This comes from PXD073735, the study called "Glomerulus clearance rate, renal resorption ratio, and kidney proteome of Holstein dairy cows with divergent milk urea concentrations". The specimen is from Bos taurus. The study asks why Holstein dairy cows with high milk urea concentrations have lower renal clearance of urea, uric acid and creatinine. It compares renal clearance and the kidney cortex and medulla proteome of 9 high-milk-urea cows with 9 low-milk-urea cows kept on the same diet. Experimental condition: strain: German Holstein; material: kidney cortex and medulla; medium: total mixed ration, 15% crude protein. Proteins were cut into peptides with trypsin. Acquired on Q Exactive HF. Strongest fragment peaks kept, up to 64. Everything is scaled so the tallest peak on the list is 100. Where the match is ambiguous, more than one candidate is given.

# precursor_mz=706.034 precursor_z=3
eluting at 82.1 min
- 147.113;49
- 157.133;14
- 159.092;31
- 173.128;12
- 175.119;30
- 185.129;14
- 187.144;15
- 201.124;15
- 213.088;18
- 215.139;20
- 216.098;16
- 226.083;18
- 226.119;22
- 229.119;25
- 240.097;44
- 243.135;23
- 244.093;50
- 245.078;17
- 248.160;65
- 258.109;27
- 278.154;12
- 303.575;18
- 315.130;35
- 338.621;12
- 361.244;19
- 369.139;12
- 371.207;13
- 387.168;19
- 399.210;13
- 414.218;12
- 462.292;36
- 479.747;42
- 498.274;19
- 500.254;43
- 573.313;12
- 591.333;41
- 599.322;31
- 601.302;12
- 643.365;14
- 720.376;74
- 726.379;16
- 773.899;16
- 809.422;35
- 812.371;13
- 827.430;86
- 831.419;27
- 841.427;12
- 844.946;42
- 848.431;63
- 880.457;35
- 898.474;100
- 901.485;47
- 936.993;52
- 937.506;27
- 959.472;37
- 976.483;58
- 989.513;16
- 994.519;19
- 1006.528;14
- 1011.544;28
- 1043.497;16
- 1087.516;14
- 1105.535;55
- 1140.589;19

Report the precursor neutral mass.
A neutral mass of 2115.080 Da follows from (m/z − 1.00728) × 3.

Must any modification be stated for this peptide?
No, nothing to report.

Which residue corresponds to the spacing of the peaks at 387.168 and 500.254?
Spacing 113.086 -> leucine or isoleucine (L/I), residue mass 113.084.

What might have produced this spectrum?
1. TPMGIVLDALEQQEETITK (almost certain, 99%)

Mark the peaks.
147.113 -> y1, 157.133 -> int(AL-CO), 185.129 -> int(AL), 187.144 -> int(TI-CO), 201.124 -> int(LD-CO), 215.139 -> int(TI), 229.119 -> int(LD), 240.097 -> int(EQ-H2O), 243.135 -> int(LE), 248.160 -> y2, 258.109 -> int(EQ), 361.244 -> y3, 387.168 -> b4, 462.292 -> y4, 479.747 -> y8-H2O++, 498.274 -> int(PMGIV), 500.254 -> b5, 591.333 -> y5, 599.322 -> b6, 601.302 -> y10-NH3++, 720.376 -> y6, 809.422 -> b8-H2O, 827.430 -> b8, 831.419 -> y7-NH3, 848.431 -> y7, 880.457 -> b9-H2O, 898.474 -> b9, 959.472 -> y8-NH3, 976.483 -> y8, 1011.544 -> b10, 1087.516 -> y9-H2O, 1105.535 -> y9, 1140.589 -> b11

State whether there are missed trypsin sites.
No, none.

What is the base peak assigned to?
m/z: 898.474 | Ion: b9 | Description: the first 9 residues (TPMGIVLDA), charge 1+

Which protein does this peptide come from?
PRA1 family protein 3 (ARL6IP5, Q5E9M1), residues 160 to 178.